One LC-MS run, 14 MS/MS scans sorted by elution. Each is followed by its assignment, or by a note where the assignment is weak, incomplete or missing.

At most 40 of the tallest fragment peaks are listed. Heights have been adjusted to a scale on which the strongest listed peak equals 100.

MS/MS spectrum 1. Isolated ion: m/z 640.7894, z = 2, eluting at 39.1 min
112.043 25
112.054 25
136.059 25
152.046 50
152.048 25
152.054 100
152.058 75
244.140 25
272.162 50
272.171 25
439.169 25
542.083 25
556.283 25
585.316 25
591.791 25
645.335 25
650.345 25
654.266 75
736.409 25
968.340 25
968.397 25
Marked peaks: 272.17 -> y2; 439.17 -> y3; 654.27 -> y6; 968.40 -> y10; 556.28 -> b7; 591.79 -> precursor-H3PO4++
Shortlist:
1) AGALDGAAAGSS(+79.97)PR - moderate
2) AGALDGAAAGS(+79.97)SPR - very low
Too few site-determining ions to place the modification firmly.
Protein: Uncharacterized protein (CHLRE_11g480551v5, A0A2K3D8P9)
Residues: 271-284

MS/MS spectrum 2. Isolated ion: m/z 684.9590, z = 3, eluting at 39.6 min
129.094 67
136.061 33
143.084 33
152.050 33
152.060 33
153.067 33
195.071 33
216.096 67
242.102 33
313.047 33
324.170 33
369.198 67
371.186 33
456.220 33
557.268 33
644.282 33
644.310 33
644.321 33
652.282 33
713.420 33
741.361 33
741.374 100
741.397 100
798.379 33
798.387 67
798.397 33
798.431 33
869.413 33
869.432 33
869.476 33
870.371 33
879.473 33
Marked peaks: 369.20 -> y3; 644.31 -> y6; 741.36 -> y7; 371.19 -> y7++; 798.39 -> y8; 869.41 -> y9
Shortlist:
1) AAGTNATSLS(+79.97)DDAGPSTSGHR - very low
2) AAGTNATS(+79.97)LSDDAGPSTSGHR - very low
3) AAGTNAT(+79.97)SLSDDAGPSTSGHR - very low
4) AAGT(+79.97)NATSLSDDAGPSTSGHR - very low
Too few site-determining ions to place the modification firmly.
Protein: J domain-containing protein (CHLRE_09g389245v5, A0A2K3DE01)
Residues: 423-443

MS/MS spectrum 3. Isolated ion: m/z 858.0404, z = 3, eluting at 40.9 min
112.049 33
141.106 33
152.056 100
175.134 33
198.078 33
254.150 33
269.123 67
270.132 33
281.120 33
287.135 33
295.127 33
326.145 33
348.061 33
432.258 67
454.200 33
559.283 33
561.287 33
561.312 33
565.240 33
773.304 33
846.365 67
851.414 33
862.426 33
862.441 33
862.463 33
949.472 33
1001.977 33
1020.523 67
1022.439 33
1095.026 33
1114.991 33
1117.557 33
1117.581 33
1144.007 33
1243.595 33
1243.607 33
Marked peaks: 432.26 -> y3; 561.31 -> y4; 862.43 -> y7; 949.47 -> y8; 1020.52 -> y9; 1117.56 -> y10; 559.28 -> y10++; 1022.44 -> y20++; 1114.99 -> y23++; 287.14 -> b4; 773.30 -> b10; 1243.60 -> y12-H3PO4; 851.41 -> y18-H3PO4++; 1001.98 -> y21-H3PO4++; 269.12 -> b4-H2O; 326.15 -> b5-H2O; 454.20 -> b7-H2O
Shortlist:
1) AGSAGGAGDEAAGSTAGS(+79.97)PASSVDEKER - high
Modifications: phosphorylation on S18
Explained intensity: 48%
Protein: Amine oxidase domain-containing protein (CHLRE_10g425450v5, A0A2K3D9G7)
Residues: 180-207

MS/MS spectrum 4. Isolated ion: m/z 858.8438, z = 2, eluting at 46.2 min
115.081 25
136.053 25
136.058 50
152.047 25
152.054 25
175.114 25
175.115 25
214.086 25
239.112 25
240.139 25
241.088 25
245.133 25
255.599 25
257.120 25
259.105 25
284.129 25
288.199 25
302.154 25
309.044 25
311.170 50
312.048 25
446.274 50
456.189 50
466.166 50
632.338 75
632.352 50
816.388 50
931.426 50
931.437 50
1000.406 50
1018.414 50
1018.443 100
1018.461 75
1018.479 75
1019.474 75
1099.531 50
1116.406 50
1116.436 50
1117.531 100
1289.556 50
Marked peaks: 288.20 -> y2; 446.27 -> y4; 632.34 -> y6; 259.11 -> b4; 816.39 -> y8-H3PO4; 931.43 -> y9-H3PO4; 1018.44 -> y10-H3PO4; 1117.53 -> y11-H3PO4; 1289.56 -> y13-H3PO4
Shortlist:
1) GSGGAGDVSDS(+79.97)DGESALR - very high
Modifications: phosphorylation on S11
Explained intensity: 30%
Protein: VTT domain-containing protein (CHLRE_16g690350v5, A0A2K3CU74)
Residues: 367-384

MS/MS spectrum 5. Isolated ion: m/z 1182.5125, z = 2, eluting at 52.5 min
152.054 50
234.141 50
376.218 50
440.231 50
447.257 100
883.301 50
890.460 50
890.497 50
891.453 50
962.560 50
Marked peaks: 234.14 -> y2; 376.22 -> y4; 447.26 -> y5; 890.46 -> y10
Shortlist:
1) AAVVESDEEDDY(+79.97)APSTSAAAASK - low
2) AAVVES(+79.97)DEEDDYAPSTSAAAASK - very low
Too few site-determining ions to place the modification firmly.

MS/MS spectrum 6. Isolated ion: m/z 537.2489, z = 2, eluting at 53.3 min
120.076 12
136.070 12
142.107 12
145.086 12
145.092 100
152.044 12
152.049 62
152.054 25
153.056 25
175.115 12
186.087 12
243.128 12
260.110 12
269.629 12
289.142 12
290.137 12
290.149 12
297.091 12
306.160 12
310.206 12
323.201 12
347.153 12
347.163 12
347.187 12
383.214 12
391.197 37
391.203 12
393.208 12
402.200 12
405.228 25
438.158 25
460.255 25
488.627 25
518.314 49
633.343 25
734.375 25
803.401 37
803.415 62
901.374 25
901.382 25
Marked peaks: 306.16 -> y2; 405.23 -> y3; 518.31 -> y4; 633.34 -> y5; 734.38 -> y6; 901.38 -> y7; 803.42 -> y7-H3PO4; 402.20 -> y7-H3PO4++
Shortlist:
1) TAS(+79.97)TDLVMR - high
2) TAST(+79.97)DLVMR - very low
Too few site-determining ions to place the modification firmly.
Modifications: phosphorylation on S3
Explained intensity: 26%
Protein: ABC transporter domain-containing protein (CHLRE_12g547300v5, A0A2K3D6G1)
Residues: 378-386

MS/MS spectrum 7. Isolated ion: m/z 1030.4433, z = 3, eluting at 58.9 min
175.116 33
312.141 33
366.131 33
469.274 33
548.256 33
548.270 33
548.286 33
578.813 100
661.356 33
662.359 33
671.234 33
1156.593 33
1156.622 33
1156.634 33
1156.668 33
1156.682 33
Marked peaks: 175.12 -> y1; 548.29 -> y5; 661.36 -> y6; 1156.59 -> y12; 578.81 -> y12++
Shortlist:
1) DGNGGGSEGSGSGYSPSSS(+79.97)PEPGGNGLLSQSAR - very low
2) DGNGGGSEGSGSGYS(+79.97)PSSSPEPGGNGLLSQSAR - very low
Too few site-determining ions to place the modification firmly.

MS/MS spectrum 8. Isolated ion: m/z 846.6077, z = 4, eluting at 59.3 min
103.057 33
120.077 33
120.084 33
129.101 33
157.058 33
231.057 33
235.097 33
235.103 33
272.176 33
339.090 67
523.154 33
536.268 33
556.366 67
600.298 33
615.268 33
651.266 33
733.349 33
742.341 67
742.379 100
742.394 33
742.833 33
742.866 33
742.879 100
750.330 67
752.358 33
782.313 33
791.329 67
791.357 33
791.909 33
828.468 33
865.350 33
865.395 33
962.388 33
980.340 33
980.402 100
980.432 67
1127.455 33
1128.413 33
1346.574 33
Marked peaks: 272.18 -> y2; 556.37 -> y4; 742.83 -> y12++; 791.36 -> y13++; 651.27 -> b5; 750.33 -> b6; 865.35 -> b7; 980.40 -> b8; 1127.46 -> b9; 536.27 -> y9-H3PO4++; 742.38 -> y13-H3PO4++; 791.91 -> y14-H3PO4++; 962.39 -> b8-H2O; 120.08 -> imm. F
Shortlist:
1) KYDDEVDDFSDDGSDVPLSDS(+79.97)DSEDRKPR - low
2) KYDDEVDDFSDDGSDVPLSDSDS(+79.97)EDRKPR - very low
3) KYDDEVDDFSDDGSDVPLS(+79.97)DSDSEDRKPR - very low
Too few site-determining ions to place the modification firmly.
Protein: Crossover junction endonuclease MUS81-like HHH domain-containing protein (CHLRE_09g388726v5, A0A2K3DDZ0)
Residues: 14-42

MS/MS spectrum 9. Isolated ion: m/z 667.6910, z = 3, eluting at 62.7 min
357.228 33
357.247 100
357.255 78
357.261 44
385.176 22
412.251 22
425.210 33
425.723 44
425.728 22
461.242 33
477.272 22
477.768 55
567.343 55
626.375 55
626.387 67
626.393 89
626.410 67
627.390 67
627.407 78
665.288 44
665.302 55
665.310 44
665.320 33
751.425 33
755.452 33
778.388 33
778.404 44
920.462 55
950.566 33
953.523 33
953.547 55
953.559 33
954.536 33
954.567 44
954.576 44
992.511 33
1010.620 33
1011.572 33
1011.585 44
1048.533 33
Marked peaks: 357.25 -> y3; 626.39 -> y6; 953.52 -> y9; 477.27 -> y9++; 665.30 -> b6; 778.39 -> b7; 425.21 -> b8++; 920.46 -> b9; 1048.53 -> b11
Shortlist:
1) KAS(+79.97)IANLAAAGPTEPATPIK - high
Modifications: phosphorylation on S3
Explained intensity: 24%
Protein: SMP-LTD domain-containing protein (CHLRE_01g044600v5, A0A2K3E7M7)
Residues: 1184-1203

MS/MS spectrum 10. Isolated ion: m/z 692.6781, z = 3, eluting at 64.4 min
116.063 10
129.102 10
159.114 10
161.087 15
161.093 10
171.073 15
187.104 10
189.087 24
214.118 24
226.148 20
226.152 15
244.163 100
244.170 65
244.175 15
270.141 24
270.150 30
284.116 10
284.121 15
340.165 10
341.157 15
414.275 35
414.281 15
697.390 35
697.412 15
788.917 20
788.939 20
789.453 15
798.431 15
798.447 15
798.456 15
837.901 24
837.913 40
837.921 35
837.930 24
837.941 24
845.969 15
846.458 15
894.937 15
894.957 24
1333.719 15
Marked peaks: 244.16 -> y2; 414.28 -> y4; 697.39 -> y7; 798.43 -> y8; 837.91 -> y15++; 894.94 -> y16++; 189.09 -> b2; 129.10 -> y1-H2O; 788.92 -> y15-H3PO4++; 270.14 -> b3-H2O; 161.09 -> a2
Shortlist:
1) TSVNPLERVS(+79.97)DTPADGIPK - low
2) TSVNPLERVSDT(+79.97)PADGIPK - low
Too few site-determining ions to place the modification firmly.
Protein: Ysc84 actin-binding domain-containing protein (CHLRE_12g541400v5, A0A2K3D6V9)
Residues: 146-164

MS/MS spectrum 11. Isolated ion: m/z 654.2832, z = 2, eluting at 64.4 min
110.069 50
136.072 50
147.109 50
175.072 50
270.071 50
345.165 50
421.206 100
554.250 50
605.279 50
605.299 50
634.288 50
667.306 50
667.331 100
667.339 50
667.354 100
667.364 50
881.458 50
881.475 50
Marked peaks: 554.25 -> y4; 667.33 -> y5; 881.46 -> y7; 421.21 -> y3-H2O; 605.28 -> precursor-H3PO4++
Shortlist:
1) S(+79.97)SGDTLLDEYK - low
2) SS(+79.97)GDTLLDEYK - very low
Too few site-determining ions to place the modification firmly.
Protein: PUM-HD domain-containing protein (CHLRE_17g746647v5, A0A2K3CS58)
Residues: 888-898

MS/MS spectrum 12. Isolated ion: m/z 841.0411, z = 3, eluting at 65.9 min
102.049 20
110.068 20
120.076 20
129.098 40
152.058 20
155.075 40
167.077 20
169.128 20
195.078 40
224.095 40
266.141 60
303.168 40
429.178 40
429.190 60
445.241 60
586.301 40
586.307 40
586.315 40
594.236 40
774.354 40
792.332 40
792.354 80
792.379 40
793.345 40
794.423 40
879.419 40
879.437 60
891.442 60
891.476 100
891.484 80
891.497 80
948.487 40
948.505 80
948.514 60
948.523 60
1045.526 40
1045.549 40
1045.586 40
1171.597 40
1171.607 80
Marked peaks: 794.42 -> y7; 891.48 -> y8; 948.49 -> y9; 1045.55 -> y10; 792.33 -> b7; 1171.60 -> y12-H3PO4; 586.30 -> y12-H3PO4++
Shortlist:
1) TPHHDGFPS(+79.97)PVGS(+79.97)PGPGSFTVQR - moderate
2) T(+79.97)PHHDGFPSPVGS(+79.97)PGPGSFTVQR - very low
Too few site-determining ions to place the modification firmly.

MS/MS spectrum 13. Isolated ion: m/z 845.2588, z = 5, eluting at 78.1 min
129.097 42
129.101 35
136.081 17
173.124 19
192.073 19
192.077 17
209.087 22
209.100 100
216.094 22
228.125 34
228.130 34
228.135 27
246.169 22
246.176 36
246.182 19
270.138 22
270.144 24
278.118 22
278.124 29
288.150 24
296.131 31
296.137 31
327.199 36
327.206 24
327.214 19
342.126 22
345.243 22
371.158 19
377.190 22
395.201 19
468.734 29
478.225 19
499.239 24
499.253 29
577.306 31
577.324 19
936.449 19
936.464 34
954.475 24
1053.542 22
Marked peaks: 246.18 -> y2; 345.24 -> y3; 209.10 -> b2; 296.14 -> b3; 395.20 -> b4; 954.48 -> b10; 1053.54 -> b11; 129.10 -> y1-H2O; 278.12 -> b3-H2O; 377.19 -> b4-H2O; 577.31 -> b6-H2O; 936.45 -> b10-H2O; 468.73 -> b10-H2O++; 327.21 -> int(VIN); 327.21 -> int(GLR); 371.16 -> int(PGSE); 499.25 -> int(PGSEK)
Shortlist:
1) AHSVTVSGNTVVINIKPGSEKPEASGLRPTDIVS(+79.97)QLDVVK - very low
2) AHSVTVSGNTVVINIKPGS(+79.97)EKPEASGLRPTDIVSQLDVVK - very low
3) AHSVTVSGNTVVINIKPGSEKPEAS(+79.97)GLRPTDIVSQLDVVK - very low
4) AHSVTVSGNTVVINIKPGSEKPEASGLRPT(+79.97)DIVSQLDVVK - very low
Too few site-determining ions to place the modification firmly.

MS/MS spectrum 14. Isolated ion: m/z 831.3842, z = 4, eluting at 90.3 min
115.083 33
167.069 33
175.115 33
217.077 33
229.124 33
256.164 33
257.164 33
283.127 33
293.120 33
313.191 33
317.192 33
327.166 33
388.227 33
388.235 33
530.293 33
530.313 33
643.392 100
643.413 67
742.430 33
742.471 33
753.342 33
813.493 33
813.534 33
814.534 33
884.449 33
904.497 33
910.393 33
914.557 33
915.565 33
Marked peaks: 317.19 -> y3; 388.23 -> y4; 530.31 -> y6; 643.39 -> y7; 742.47 -> y8; 813.49 -> y9; 914.56 -> y10; 256.16 -> b3; 327.17 -> int(ASAP); 915.57 -> y10 isotope
Shortlist:
1) AAIASAPDAS(+79.97)PGSSNDADDEEEDLTAVLAAAAAR - very low
2) AAIAS(+79.97)APDASPGSSNDADDEEEDLTAVLAAAAAR - very low
3) AAIASAPDASPGSS(+79.97)NDADDEEEDLTAVLAAAAAR - very low
4) AAIASAPDASPGS(+79.97)SNDADDEEEDLTAVLAAAAAR - very low
Too few site-determining ions to place the modification firmly.

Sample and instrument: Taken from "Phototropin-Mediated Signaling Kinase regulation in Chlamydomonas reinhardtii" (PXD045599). In terms of species, the sample is from Chlamydomonas reinhardtii. Phosphoproteomics of Chlamydomonas reinhardtii wild type and phototropin mutant cells to find kinases in the phototropin signaling pathway. Cells were dark acclimated and then exposed to blue light. Digestion of the proteins employed trypsin. Mass spectrometer used: TripleTOF 5600.